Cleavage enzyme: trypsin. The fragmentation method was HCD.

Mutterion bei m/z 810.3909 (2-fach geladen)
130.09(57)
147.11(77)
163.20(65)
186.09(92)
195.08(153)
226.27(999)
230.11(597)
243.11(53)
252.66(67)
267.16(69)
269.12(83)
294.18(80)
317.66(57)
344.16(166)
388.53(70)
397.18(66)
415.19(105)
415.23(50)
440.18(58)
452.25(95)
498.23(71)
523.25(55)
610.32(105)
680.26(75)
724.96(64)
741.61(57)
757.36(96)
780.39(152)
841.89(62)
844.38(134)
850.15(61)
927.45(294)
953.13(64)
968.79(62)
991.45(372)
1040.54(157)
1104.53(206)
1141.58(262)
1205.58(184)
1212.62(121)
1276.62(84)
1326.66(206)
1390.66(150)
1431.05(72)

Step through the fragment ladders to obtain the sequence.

The precursor, m/z 810.3909 with charge state 2+, has neutral mass 1618.767 Da.

y series, C-terminal residue first, counted from water plus a proton (19.018):
y1 147.11: +128.09 = K
y2 294.18: +147.07 = F
y4 452.25: +158.07 = a gap that could be A + S, or G + T
y6 610.32: +158.07 = a gap that could be A + S, or G + T
y7 757.36: +147.04 = M(+15.99)
y8 844.38: +87.02 = S
y9 991.45: +147.07 = F
y10 1104.53: +113.08 = L/I
y11 1205.58: +101.05 = T
y12 1276.62: +71.04 = A
y13 1390.66: +114.04 = N
Going from the last y ion to the whole peptide (MH+): 229.11 = a gap that could be Q + T

b-ion series, N-terminus onward, starting at 1.007 (a proton):
b2 230.11: +229.10 = a gap that could be Q + T
b3 344.16: +114.05 = N
b4 415.19: +71.03 = A

Together the steps give {229.10}NATLFSM(+15.99){158.07}{158.07}FK, with each open stretch written as its mass. Leu and Ile weigh the same, so both are written L.

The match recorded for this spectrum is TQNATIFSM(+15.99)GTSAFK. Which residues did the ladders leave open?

The gap of 229.10 is TQ, calculated 229.106.
The gap of 158.07 is GT, calculated 158.069.
The gap of 158.07 is SA, calculated 158.069.
The whole peptide comes to 1618.766 Da, against 1618.767 measured.

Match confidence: 0.99
Annotated peaks:
b(2)+	230.11
y(9)+	991.45
y(9)-CH4SO+	927.45
y(11)-CH4SO+	1141.58
y(10)+	1104.53
y(13)-CH4SO+	1326.66
y(11)+	1205.58
b(3)+	344.16
y(10)-CH4SO+	1040.54
y(8)-CH4SO+	780.39
y(13)+	1390.66
y(8)+	844.38
y(12)-CH4SO+	1212.62
y(6)+	610.32
b(4)+	415.19
y(7)+	757.36
y(4)+	452.25
int(NA)	186.09
y(12)+	1276.62
y(2)+	294.18
y(1)+	147.11
b(5)-H2O+	498.23
b(4)-H2O+	397.18
y(1)-NH3+	130.09
int(QN)	243.11